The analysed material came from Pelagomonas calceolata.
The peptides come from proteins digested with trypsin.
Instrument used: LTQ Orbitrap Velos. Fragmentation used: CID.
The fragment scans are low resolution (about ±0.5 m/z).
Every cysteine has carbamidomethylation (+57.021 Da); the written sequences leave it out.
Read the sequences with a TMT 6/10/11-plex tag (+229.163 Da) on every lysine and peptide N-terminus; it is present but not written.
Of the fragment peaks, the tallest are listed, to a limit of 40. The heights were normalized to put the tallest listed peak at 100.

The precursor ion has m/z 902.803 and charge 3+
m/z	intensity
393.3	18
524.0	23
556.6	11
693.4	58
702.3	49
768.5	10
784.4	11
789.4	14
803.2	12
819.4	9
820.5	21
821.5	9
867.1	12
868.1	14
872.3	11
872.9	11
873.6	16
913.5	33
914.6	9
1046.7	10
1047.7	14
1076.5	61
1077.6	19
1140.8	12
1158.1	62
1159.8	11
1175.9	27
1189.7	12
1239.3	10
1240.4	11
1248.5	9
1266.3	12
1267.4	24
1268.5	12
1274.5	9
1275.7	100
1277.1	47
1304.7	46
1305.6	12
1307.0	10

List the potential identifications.
YYGGNEYIDQVELLCQKR
Confidence: 0.99
Competing matches: none found

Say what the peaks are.
1076.5: y(16)^2+ or b(7)
702.3: y(9)^2+
1304.7: b(9)
913.5: b(6)
1175.9: y(7)
524.0: y(6)^2+
820.5: y(4)
393.3: b(1)
1047.7: y(15)^2+
1189.7: b(8)
1305.6: b(9) M+1
784.4: b(5)
1046.7: y(6)
821.5: y(4) M+1
914.6: b(6) M+1

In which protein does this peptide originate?
Serine hydroxymethyltransferase (PECAL_2P26340, A0A8J2WI69), residues 100 to 117.

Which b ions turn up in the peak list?
b1, b5, b6, b8 and b9.

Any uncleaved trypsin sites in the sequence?
Cleavage was missed after K17, for a total of 1.